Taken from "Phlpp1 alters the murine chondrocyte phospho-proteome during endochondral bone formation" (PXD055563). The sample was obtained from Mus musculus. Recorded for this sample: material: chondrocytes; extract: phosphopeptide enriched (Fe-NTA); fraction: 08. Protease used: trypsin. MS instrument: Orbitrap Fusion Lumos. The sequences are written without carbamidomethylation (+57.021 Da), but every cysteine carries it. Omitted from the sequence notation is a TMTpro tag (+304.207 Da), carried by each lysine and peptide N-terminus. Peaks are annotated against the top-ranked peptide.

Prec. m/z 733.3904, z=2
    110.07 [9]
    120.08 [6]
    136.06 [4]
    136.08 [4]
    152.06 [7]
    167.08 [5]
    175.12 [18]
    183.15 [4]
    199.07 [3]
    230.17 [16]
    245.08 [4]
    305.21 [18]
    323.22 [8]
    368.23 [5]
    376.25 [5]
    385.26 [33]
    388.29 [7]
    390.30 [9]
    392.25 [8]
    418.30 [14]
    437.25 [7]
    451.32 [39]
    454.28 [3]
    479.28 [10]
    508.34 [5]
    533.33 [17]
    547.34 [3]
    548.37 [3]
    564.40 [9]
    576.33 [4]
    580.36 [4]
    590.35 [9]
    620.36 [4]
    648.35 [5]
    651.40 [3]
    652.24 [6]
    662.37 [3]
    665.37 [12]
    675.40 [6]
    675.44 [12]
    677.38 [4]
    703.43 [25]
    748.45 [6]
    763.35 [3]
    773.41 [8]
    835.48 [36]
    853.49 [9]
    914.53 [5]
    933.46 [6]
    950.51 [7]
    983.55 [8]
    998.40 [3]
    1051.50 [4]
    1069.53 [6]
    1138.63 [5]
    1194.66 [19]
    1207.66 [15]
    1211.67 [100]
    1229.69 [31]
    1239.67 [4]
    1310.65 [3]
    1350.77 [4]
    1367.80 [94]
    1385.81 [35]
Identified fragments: y1 +R at 175.12 | y3 +PI at 385.26 | y6 +PNS(+79.97) at 763.35 | y8 +GL at 933.46 | b1 +L at 418.30 | b2 +D at 533.33 | b3 +G at 590.35 | b4 +L at 703.43 | b6 +PN at 914.53 | y3-NH3 at 368.23 | y4-H3PO4 at 454.28 | y6-H3PO4 at 665.37 | y8-H3PO4 at 835.48 | y9-H3PO4 at 950.51 | b7-H3PO4 at 983.55 | a1 at 390.30 | a4 at 675.44 | intact tag at 305.21
Peptide: LDGLPNS(+79.97)PIR
Assignment confidence: 99%
Competing matches: none
Modifications: phosphorylation on S7
Elemental formula: C55[13C]7H106N15[15N]2O21P
Calculated mass: 1464.7662 Da
Precursor mass error: +0.0 ppm
From protein: ATR-interacting protein (Atrip, Q8BMG1)
Taxon: Mus musculus
Order not shown by the fragments: P5-N6, P8-I9